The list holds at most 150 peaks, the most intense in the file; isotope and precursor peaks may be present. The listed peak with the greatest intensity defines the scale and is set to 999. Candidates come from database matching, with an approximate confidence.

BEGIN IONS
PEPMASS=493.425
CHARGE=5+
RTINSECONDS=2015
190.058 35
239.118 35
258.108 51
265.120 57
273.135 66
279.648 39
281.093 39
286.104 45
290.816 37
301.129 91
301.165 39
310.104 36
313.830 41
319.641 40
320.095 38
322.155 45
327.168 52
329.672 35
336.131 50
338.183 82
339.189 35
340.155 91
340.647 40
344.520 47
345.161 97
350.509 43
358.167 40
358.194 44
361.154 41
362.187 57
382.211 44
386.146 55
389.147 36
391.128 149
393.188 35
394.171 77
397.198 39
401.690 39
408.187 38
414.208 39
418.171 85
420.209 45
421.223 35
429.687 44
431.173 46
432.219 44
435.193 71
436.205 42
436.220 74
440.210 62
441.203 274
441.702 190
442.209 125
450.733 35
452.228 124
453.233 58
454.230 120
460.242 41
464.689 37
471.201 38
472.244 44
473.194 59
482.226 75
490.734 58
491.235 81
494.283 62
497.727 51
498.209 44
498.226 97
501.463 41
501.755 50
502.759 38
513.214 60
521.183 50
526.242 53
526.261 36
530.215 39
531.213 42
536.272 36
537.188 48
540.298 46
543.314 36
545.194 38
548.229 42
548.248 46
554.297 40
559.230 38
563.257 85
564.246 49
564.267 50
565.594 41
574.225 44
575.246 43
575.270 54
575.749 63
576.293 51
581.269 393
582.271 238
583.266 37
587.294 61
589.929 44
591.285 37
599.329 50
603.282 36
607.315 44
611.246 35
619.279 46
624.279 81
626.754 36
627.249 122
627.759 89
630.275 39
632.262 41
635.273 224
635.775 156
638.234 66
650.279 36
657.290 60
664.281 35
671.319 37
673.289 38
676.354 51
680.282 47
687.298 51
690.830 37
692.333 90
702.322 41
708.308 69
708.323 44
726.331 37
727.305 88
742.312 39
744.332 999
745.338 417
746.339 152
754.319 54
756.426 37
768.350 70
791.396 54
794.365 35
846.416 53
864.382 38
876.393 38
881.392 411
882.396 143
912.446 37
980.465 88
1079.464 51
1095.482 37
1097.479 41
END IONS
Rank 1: THM(ox)HDLKDVTC(pam)DVHYENYR
Conf.: 99%
Modifications: oxidation on M3 and propionamide on C11 | Elemental formula: C104H155N31O35S2 | Calculated monoisotopic mass: 2462.0743 Da | Matched intensity: 49% | Backbone bonds with an ion: 13 of 18 | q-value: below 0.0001 | Protein match: Septin-5 (SEPTIN5, Q99719) | Residues: 290-308 | Organism: Homo sapiens | Residues whose order the peaks leave open: T1-H2, H4-D5, L6-K7, V9-T10, Y18-R19
Annotated peaks:
m/z 338.18: y2
m/z 452.23: y3
m/z 581.27: y4
m/z 744.33: y5
m/z 881.39: y6
m/z 441.20: y6^2
m/z 980.47: y7
m/z 490.73: y7^2
m/z 1095.48: y8
m/z 548.25: y8^2
m/z 635.27: y9^2
m/z 239.12: b2
m/z 386.15: b3
m/z 638.23: b5
m/z 440.21: b7^2
m/z 497.73: b8^2
m/z 742.31: b12^2
m/z 435.19: y3-NH3
m/z 563.26: y4-H2O
m/z 564.25: y4-NH3
m/z 726.33: y5-H2O
m/z 727.31: y5-NH3
m/z 482.23: y7-NH3^2
m/z 626.75: y9-NH3^2
m/z 273.14: internal HY-CO
m/z 301.13: internal HY
m/z 389.15: internal C(pam)DV
m/z 391.13: internal TC(pam)D
m/z 472.24: internal DLKD
m/z 513.21: internal M(ox)HDL
m/z 537.19: internal HM(ox)HD
m/z 339.19: y2 M+1
m/z 441.70: y6^2 M+1
m/z 453.23: y3 M+1
m/z 582.27: y4 M+1
m/z 635.78: y9^2 M+1
m/z 745.34: y5 M+1
m/z 746.34: y5 M+2
m/z 882.40: y6 M+1

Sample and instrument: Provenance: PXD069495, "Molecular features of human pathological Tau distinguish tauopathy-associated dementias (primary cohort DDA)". The biological source of the sample is Homo sapiens. Conditions of this sample: material: cerebral cortex; clinical group: Alzheimer disease; extract: sarkosyl-insoluble fraction. The protein sample was treated with trypsin for digestion. The data come from timsTOF Pro.